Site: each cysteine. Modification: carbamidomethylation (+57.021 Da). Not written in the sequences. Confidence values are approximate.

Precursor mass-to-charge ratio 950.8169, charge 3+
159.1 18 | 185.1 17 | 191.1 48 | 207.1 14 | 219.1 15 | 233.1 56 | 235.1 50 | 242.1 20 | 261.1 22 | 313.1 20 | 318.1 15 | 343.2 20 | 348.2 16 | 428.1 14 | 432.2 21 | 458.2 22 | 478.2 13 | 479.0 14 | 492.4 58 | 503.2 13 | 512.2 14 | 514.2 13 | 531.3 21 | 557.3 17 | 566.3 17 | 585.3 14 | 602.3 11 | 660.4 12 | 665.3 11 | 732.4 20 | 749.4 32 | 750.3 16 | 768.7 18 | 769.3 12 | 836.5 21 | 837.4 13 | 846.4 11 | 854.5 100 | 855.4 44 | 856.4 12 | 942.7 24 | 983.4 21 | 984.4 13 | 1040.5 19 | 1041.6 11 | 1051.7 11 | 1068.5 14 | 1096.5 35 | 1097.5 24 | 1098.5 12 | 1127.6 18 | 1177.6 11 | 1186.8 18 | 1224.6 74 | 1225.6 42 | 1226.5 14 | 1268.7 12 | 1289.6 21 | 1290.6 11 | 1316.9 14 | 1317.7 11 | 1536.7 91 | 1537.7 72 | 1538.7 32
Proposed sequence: AFPYGNVAFPHLPGSAPSWPSLVDTSK(+8)
Certainty: 99%
Theoretical neutral mass: 2849.4268 Da | Explained intensity: 53% | Precursor neutral mass: 2849.429 Da | Stretches of unproven order: A1-F2, P3-Y4, G5-V7, A8-F9, P10-L12, P13-A16, P20-L22, S26-K27
Fragment annotation:
- W immonium, 159.1
- a(2), 191.1
- b(2), 219.1
- y(2), 242.1
- y(3), 343.2
- y(4), 458.2
- y(5), 557.3
- b(7)-NH3, 732.4
- b(7), 749.4
- b(7) 13C, 750.3
- y(15)²⁺ or b(15)-H2O²⁺, 769.3
- y(8)-H2O, 836.5
- y(8), 854.5
- y(8) 13C, 855.4
- y(18)²⁺, 942.7
- y(9), 1040.5
- y(9) 13C, 1041.6
- y(20)²⁺, 1051.7
- y(10), 1127.6
- y(23)-H2O²⁺, 1177.6
- y(23)²⁺, 1186.8
- y(11), 1224.6
- y(11) 13C, 1225.6
- y(25)²⁺, 1316.9
- y(15), 1536.7
- y(15) 13C, 1537.7

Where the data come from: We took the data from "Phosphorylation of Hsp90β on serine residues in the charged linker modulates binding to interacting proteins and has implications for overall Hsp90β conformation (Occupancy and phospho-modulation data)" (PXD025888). Organism of origin: Homo sapiens. MS instrument: Orbitrap Fusion. MS2 resolution: low (0.5 m/z tolerance).